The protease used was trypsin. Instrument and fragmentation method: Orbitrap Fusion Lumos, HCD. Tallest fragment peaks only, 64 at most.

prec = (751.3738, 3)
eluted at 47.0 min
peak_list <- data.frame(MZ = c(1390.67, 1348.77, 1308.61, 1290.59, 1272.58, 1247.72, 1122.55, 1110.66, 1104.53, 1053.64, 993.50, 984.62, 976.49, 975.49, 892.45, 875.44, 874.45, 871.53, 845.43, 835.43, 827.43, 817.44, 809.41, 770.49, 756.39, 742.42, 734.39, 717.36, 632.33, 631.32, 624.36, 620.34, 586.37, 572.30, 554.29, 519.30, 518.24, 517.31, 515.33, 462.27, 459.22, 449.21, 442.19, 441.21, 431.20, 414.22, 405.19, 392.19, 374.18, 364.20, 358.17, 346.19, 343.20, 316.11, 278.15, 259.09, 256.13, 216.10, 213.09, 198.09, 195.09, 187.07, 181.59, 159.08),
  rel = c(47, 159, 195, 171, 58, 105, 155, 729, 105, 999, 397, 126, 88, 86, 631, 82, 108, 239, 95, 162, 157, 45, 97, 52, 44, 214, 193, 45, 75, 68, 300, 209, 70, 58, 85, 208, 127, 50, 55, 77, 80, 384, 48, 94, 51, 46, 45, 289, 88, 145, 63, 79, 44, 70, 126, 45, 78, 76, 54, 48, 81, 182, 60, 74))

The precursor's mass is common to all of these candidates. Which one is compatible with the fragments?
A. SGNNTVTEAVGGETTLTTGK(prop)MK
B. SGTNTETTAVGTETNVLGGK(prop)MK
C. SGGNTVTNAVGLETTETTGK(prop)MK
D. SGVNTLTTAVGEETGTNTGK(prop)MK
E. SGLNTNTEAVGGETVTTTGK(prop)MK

Choice D (SGVNTLTTAVGEETGTNTGK(prop)MK). Ion types: b and y; matched: 4 for A, 3 for B, 4 for C, 14 for D and 4 for E.

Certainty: 90%
Ion assignments: 278.15 y2; 462.27 y3; 519.30 y4; 620.34 y5; 734.39 y6; 835.43 y7; 892.45 y8; 993.50 y9; 1122.55 y10; 1308.61 y12; 358.17 b4; 459.22 b5; 572.30 b6; 845.43 b9; 717.36 y6-NH3; 874.45 y8-H2O; 875.44 y8-NH3; 975.49 y9-H2O; 1104.53 y10-H2O; 1290.59 y12-H2O; 441.21 b5-H2O; 442.19 b5-NH3; 554.29 b6-H2O; 756.39 b8-H2O; 827.43 b9-H2O; 817.44 a9; 159.08 TG internal; 187.07 GE internal; 198.09 NT-H2O internal; 216.10 NT internal; 259.09 EE internal; 316.11 GEE internal; 343.20 TGK(prop) internal; 976.49 y9-H2O M+1